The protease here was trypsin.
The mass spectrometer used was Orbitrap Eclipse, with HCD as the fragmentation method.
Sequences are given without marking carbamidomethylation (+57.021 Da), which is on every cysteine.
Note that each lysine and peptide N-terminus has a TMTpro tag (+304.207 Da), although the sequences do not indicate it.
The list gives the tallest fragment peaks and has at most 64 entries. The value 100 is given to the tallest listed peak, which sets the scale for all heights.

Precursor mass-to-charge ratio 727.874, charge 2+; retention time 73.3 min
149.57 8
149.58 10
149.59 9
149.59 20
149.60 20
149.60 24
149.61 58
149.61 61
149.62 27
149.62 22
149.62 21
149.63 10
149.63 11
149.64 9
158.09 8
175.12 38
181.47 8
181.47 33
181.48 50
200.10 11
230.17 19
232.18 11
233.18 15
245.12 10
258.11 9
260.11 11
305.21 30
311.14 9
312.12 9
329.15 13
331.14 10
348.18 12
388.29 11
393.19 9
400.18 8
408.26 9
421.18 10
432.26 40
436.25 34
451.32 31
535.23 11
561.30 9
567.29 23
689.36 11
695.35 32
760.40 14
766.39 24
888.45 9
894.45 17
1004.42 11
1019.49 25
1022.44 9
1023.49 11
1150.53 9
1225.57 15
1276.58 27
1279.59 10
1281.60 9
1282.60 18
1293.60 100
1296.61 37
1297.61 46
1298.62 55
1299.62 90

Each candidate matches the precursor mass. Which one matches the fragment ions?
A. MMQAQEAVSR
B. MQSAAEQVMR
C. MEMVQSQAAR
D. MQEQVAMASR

MMQAQEAVSR, option A.

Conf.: high, 99%
Peak assignments:
- y1-NH3, 158.09
- y1, 175.12
- y2-NH3, 245.12
- cleaved tag, 305.21
- int(AQE-H2O), 311.14
- int(AQE), 329.15
- int(MQA), 331.14
- int(AQEA), 400.18
- a1, 408.26
- y4, 432.26
- b1, 436.25
- y5, 561.30
- b2, 567.29
- y6, 689.36
- b3, 695.35
- y7, 760.40
- b4, 766.39
- y8, 888.45
- b5, 894.45
- y9, 1019.49
- b6, 1023.49